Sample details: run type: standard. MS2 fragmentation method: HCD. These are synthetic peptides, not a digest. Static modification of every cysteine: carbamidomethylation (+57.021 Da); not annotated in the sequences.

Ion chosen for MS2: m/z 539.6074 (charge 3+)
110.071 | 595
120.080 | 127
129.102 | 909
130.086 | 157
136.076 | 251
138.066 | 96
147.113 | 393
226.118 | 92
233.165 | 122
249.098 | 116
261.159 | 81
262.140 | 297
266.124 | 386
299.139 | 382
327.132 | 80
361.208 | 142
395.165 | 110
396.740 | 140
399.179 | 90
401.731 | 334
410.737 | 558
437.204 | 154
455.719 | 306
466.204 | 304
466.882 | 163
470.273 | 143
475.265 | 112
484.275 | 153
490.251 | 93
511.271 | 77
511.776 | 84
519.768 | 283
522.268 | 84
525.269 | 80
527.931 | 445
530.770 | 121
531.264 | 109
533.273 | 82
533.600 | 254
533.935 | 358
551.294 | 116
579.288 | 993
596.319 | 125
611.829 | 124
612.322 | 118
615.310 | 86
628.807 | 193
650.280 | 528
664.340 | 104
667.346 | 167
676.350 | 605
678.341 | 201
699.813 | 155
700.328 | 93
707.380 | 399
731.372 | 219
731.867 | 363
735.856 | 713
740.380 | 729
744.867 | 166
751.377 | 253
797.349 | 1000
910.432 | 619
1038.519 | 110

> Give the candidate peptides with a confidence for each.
{"HQEALKLFCEVDK": "99%"}

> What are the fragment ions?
{"147.113": "y1 +K", "262.140": "y2 +D", "361.208": "y3 +V", "490.251": "y4 +E", "650.280": "y5 +C", "797.349": "y6 +F", "399.179": "y6^2+", "910.432": "y7 +L", "455.719": "y7^2+", "1038.519": "y8 +K", "519.768": "y8^2+", "611.829": "y10^2+ +AL", "676.350": "y11^2+ +E", "740.380": "y12^2+ +Q", "266.124": "b2 +HQ", "395.165": "b3 +E", "466.204": "b4 +A", "579.288": "b5 +L", "707.380": "b6 +K", "410.737": "b7^2+ +L", "484.275": "b8^2+ +F", "628.807": "b10^2+ +CE", "678.341": "b11^2+ +V", "735.856": "b12^2+ +D", "129.102": "y1-H2O", "130.086": "y1-NH3", "667.346": "y11-H2O^2+", "731.372": "y12-H2O^2+", "731.867": "y12-NH3^2+", "249.098": "b2-NH3", "401.731": "b7-H2O^2+", "475.265": "b8-H2O^2+", "551.294": "a5", "533.600": "p-H2O^3+", "533.935": "p-NH3^3+", "233.165": "internal LF-CO", "261.159": "internal LF", "110.071": "imm. H", "120.080": "imm. F"}

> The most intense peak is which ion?
mz=797.349; ion=y6; description=the last 6 residues (FCEVDK), charge 1+

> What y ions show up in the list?
y1, y2, y3, y4, y5, y6, y7, y8, y10, y11 and y12.

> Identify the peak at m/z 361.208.
m/z: 361.208 | Ion: y3 | Description: the last 3 residues (VDK), charge 1+